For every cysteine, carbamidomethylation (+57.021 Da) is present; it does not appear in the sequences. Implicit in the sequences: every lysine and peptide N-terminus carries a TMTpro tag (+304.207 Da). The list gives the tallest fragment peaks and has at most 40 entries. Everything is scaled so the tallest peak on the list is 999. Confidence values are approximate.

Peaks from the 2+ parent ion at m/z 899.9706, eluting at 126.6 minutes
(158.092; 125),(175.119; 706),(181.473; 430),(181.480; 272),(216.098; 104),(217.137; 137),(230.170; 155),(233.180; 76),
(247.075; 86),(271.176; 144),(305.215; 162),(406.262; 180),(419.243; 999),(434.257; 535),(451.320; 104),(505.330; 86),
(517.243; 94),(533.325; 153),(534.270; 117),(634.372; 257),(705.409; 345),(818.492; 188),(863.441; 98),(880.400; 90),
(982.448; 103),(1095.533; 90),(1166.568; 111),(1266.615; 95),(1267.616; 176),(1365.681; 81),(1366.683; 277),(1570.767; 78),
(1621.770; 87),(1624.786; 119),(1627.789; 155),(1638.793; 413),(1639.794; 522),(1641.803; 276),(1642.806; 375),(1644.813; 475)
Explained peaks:
419.24  y3
175.12  y1
434.26  b1
705.41  b4
634.37  b3
818.49  b5
406.26  a1
305.22  intact tag
533.33  b2
271.18  y2-17
158.09  y1-17
534.27  y4
216.10  internal SQ
1266.62  y11
517.24  y4-17
880.40  y7
247.08  internal MD
505.33  a2
1365.68  y12
Candidate peptides:
#1 EVTALTSQMDMLR [confident, 99%]
PTMs: only the fixed ones | Molecular formula: C69[13C]7H132N18[15N]2O25S2 | Theoretical neutral mass: 1797.9289 Da | Share of listed intensity explained: 50% | Backbone bonds with an ion: 9 of 12 | Precursor neutral mass: 1797.927 Da | Order not fixed by the main ion series: S7-M9, M11-L12

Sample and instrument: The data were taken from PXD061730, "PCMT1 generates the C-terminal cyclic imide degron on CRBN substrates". Species in the dataset: Homo sapiens and Mus musculus. Sample details: run type: fraction series; material: hippocampus; tmt channels: wild type and Crbn knockout mice (4 each); fraction: 10. The enzyme used for digestion was trypsin. Setup: Orbitrap Eclipse, HCD.